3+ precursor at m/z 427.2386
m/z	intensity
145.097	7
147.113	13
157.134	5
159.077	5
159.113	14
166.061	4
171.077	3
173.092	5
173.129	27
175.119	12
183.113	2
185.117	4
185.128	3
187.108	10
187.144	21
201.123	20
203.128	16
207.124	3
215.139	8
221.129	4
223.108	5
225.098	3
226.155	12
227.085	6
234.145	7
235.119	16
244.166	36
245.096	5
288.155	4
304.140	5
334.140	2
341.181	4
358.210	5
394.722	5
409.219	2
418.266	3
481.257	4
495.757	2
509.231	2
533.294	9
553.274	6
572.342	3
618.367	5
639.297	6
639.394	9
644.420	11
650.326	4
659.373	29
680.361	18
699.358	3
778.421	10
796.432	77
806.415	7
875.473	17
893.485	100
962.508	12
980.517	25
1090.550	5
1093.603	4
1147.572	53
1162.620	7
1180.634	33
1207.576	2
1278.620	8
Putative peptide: VSLSPHSTLNPK
Probability: 0.99
Other contenders: none
Molecular formula: C56H94N16O18
Monoisotopic mass: 1278.6932 Da
Matched intensity: 67%
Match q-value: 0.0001
Source protein: NAC-alpha domain-containing protein 1 (Nacad, Q5SWP3)
Position in protein: 1213-1224
Taxon: Mus musculus
Precursor neutral mass: 1278.694 Da
Stretches of unproven order: T8-L9
Annotated peaks:
* 893.485 = y8
* 796.432 = y7
* 244.166 = y2
* 1180.634 = y11
* 659.373 = y6
* 173.129 = internal SL-CO
* 980.517 = y9
* 187.144 = internal TL-CO
* 201.123 = internal SL
* 875.473 = y8-H2O
* 235.119 = internal PH
* 159.113 = a2
* 147.113 = y1
* 962.508 = y9-H2O
* 226.155 = y2-H2O
* 187.108 = b2
* 778.421 = y7-H2O
* 215.139 = internal TL
* 1162.620 = y11-H2O
* 358.210 = y3
* 650.326 = internal PHSTLN
* 1093.603 = y10
* 288.155 = internal SLS
* 341.181 = y3-NH3
* 225.098 = internal HS
* 207.124 = internal PH-CO
* 572.342 = y5
* 183.113 = internal SL-H2O

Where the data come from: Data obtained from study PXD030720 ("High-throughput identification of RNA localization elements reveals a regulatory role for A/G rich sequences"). Source species: Mus musculus. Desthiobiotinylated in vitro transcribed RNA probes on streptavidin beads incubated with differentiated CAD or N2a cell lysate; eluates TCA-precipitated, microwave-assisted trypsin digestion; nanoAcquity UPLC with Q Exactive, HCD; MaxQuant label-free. The sample: material: RNA pull-down eluate from differentiated neuronal cell lysate; extract: desthiobiotinylated RNA affinity purification. Digestion of the proteins employed trypsin. Spectra were acquired on Q Exactive HF. Note that fragments of known charge are reported as if singly charged.